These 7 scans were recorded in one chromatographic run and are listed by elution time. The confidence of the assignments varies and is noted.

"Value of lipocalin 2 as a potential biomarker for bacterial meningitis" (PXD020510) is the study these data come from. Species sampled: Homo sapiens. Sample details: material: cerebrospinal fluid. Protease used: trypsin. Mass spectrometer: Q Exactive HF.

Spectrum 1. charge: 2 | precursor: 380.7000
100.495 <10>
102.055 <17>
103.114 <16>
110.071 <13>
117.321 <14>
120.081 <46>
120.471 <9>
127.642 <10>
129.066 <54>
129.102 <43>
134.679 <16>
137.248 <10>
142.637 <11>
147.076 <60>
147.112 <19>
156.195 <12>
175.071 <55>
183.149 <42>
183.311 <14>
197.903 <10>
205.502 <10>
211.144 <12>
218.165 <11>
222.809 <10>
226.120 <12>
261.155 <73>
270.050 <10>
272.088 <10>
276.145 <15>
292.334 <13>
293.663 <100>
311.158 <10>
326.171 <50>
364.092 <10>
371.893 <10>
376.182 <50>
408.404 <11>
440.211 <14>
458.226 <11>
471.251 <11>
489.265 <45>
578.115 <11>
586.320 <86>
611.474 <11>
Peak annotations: [(129.102, "y1-H2O"), (147.076, "a2"), (147.112, "y1"), (175.071, "b2"), (183.149, "int. PL-CO"), (211.144, "int. PL"), (261.155, "y2"), (293.663, "y5²⁺"), (326.171, "int. PLD"), (376.182, "y3"), (440.211, "int. PLDN"), (471.251, "y4-H2O"), (489.265, "y4"), (586.320, "y5")]
Leading candidate: SSPLDNK
Match confidence: 0.90
Mass error: +12.0 ppm; Bond coverage: 5 of 6; From protein: Secretogranin-3 (SCG3, Q8WXD2); Measured neutral mass: 759.385 Da

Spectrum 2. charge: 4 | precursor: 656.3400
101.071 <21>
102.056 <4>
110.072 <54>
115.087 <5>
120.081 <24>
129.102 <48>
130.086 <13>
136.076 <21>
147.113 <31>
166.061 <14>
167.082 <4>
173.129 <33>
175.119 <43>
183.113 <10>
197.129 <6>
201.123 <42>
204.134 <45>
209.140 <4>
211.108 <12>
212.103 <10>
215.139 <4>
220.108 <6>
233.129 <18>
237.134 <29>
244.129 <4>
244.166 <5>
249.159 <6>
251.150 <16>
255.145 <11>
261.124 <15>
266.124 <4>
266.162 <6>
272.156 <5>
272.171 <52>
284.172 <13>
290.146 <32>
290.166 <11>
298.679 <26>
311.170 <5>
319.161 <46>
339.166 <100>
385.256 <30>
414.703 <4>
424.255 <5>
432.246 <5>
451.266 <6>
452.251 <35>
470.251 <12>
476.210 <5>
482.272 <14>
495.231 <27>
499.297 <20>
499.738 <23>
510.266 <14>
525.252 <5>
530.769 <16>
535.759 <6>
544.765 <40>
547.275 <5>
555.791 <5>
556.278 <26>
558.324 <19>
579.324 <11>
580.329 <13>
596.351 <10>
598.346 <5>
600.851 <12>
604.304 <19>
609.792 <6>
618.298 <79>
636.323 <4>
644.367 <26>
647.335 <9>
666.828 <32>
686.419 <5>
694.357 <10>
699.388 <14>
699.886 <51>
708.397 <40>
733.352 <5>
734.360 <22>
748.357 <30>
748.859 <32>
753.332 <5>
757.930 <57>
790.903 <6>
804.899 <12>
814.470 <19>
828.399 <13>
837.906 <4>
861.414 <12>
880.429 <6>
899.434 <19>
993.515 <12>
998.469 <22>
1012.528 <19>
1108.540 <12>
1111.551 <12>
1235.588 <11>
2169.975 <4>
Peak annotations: [(102.056, "imm E"), (110.072, "imm H"), (120.081, "imm F"), (129.102, "y1-H2O"), (130.086, "y1-NH3"), (136.076, "imm Y"), (147.113, "y1"), (266.162, "y2-H2O"), (284.172, "y2"), (414.703, "y6²⁺"), (470.251, "y3"), (495.231, "b9²⁺"), (525.252, "b5"), (535.759, "b10-H2O²⁺"), (544.765, "b10²⁺"), (558.324, "int. PYILA"), (598.346, "y4"), (618.298, "b11²⁺"), (636.323, "y10-NH3²⁺"), (666.828, "b12²⁺"), (748.357, "b13²⁺"), (748.859, "b13²⁺ isotope"), (804.899, "b14²⁺"), (828.399, "y6"), (899.434, "y7"), (1012.528, "y8"), (1235.588, "b11")]
Leading candidate: SGSHRPHTEVFPYILADDKWHK picked at isotope +2
Match confidence: 0.99
Bond coverage: 13 of 21; From protein: Protein kinase C-binding protein NELL2 (NELL2, Q99435); Measured neutral mass: 2621.331 Da (M+2 peak)

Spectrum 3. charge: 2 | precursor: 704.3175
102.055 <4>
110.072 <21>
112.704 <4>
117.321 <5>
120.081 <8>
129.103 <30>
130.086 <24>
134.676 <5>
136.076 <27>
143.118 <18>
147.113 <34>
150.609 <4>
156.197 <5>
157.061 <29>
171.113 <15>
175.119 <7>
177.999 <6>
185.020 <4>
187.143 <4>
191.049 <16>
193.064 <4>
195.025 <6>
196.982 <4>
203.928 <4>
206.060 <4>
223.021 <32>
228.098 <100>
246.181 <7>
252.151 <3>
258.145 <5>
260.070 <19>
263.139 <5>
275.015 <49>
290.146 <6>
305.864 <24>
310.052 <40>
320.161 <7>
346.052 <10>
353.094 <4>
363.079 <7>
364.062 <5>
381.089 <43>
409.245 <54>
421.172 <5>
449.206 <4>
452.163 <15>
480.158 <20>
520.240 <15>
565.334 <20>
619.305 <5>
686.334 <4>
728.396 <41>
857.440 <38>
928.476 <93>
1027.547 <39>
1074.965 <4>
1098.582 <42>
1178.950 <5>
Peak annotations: [(102.055, "imm E"), (129.103, "y1-H2O"), (130.086, "y1-NH3"), (136.076, "imm Y"), (143.118, "int. AV-CO"), (147.113, "y1"), (171.113, "int. AV"), (246.181, "y2"), (263.139, "int. VY"), (310.052, "b2"), (320.161, "int. YGV"), (353.094, "a3"), (363.079, "b3-H2O"), (381.089, "b3"), (409.245, "y3"), (421.172, "int. AEYG"), (449.206, "int. EYGV"), (452.163, "a4"), (480.158, "b4"), (565.334, "y5"), (728.396, "y6"), (857.440, "y7"), (928.476, "y8"), (1027.547, "y9"), (1098.582, "y10")]
Leading candidate: SC[+119.0041]AVAEYGVYVK
Match confidence: 0.40
Measured neutral mass: 1406.620 Da

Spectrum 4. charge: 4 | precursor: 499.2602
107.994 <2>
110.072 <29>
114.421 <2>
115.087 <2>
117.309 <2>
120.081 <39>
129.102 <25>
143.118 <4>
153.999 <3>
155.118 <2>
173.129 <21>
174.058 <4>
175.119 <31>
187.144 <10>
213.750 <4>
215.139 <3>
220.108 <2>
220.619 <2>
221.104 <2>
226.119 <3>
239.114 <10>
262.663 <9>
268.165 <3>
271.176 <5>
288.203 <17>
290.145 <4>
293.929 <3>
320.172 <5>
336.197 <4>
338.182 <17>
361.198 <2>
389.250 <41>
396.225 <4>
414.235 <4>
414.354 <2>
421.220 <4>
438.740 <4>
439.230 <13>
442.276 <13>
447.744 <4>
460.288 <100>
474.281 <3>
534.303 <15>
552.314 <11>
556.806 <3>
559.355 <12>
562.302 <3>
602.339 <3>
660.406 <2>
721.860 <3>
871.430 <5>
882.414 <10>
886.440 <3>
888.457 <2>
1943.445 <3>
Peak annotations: [(110.072, "imm H"), (120.081, "imm F"), (173.129, "a2"), (175.119, "y1"), (187.144, "int. TL-CO"), (215.139, "int. TL"), (221.104, "int. HT-H2O"), (239.114, "int. HT"), (271.176, "y2-NH3"), (288.203, "y2"), (320.172, "b3-H2O"), (338.182, "b3"), (389.250, "y3"), (414.235, "int. GDKL"), (421.220, "b4-H2O"), (439.230, "b4"), (442.276, "y4-H2O"), (460.288, "y4"), (534.303, "b5-H2O"), (552.314, "b5"), (556.806, "b10²⁺"), (559.355, "y5"), (562.302, "y9²⁺"), (660.406, "y6"), (721.860, "y12²⁺"), (871.430, "b8"), (882.414, "y7"), (888.457, "y15-H2O²⁺")]
Leading candidate: SLHTLFGDKLC[+119.0041]TVATLR
Match confidence: 0.40
Measured neutral mass: 1993.012 Da

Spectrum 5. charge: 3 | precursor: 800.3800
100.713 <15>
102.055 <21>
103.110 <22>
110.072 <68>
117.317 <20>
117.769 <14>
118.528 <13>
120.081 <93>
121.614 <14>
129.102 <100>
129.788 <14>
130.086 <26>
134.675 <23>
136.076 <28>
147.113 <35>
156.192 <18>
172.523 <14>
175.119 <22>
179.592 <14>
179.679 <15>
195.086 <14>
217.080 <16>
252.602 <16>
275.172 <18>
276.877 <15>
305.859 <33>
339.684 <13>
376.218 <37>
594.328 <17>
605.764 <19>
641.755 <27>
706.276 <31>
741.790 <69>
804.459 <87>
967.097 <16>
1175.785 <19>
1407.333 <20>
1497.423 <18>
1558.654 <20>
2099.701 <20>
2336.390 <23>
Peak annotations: [(102.055, "imm E"), (110.072, "imm H"), (120.081, "imm F"), (129.102, "y1-H2O"), (130.086, "y1-NH3"), (147.113, "y1"), (195.086, "int. GH"), (217.080, "int. DT"), (275.172, "y2"), (376.218, "y3"), (594.328, "y5"), (641.755, "b11²⁺"), (706.276, "b12²⁺"), (741.790, "b13²⁺"), (804.459, "y7")]
Leading candidate: KGDTFSC[+119.0041]MVGHEALPLAFTQK
Match confidence: 0.30
Measured neutral mass: 2398.118 Da

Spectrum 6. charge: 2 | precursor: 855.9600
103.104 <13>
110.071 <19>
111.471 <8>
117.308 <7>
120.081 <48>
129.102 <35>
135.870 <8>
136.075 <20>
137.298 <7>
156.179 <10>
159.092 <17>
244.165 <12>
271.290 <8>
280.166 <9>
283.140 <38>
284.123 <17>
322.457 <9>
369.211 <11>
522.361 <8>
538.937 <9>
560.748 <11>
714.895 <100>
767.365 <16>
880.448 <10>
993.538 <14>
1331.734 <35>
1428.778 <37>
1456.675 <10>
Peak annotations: [(136.075, "imm Y"), (283.140, "b3"), (714.895, "y12²⁺"), (767.365, "y6"), (880.448, "y7"), (993.538, "y8"), (1331.734, "y11"), (1428.778, "y12")]
Leading candidate: PGQPPQLLIYEVSNR
Match confidence: 0.90
Mass error: -2.7 ppm; Bond coverage: 5 of 14; From protein: Immunoglobulin kappa variable 2D-29 (IGKV2D-29, A0A075B6S2); Measured neutral mass: 1709.905 Da

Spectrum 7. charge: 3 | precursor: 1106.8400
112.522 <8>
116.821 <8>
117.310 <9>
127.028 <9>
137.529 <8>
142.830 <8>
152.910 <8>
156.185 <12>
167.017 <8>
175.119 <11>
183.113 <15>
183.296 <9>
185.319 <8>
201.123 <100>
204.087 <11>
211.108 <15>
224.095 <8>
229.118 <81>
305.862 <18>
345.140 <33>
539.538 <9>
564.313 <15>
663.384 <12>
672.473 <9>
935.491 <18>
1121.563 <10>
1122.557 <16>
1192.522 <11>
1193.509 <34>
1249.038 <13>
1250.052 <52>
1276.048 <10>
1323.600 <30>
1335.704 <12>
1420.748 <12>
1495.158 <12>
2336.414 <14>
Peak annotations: [(175.119, "y1"), (201.123, "a2"), (211.108, "b2-H2O"), (229.118, "b2"), (345.140, "int. TDQ"), (564.313, "y4"), (663.384, "y5"), (935.491, "y9"), (1121.563, "y11"), (1193.509, "y23²⁺"), (1250.052, "y24²⁺"), (1323.600, "y25²⁺")]
Leading candidate: EVVTDQFLCSGTQEDESPCKGESGGAVFLER picked at isotope +1
Match confidence: 0.90
From protein: Complement C2 (C2, P06681); Measured neutral mass: 3317.498 Da (M+1 peak)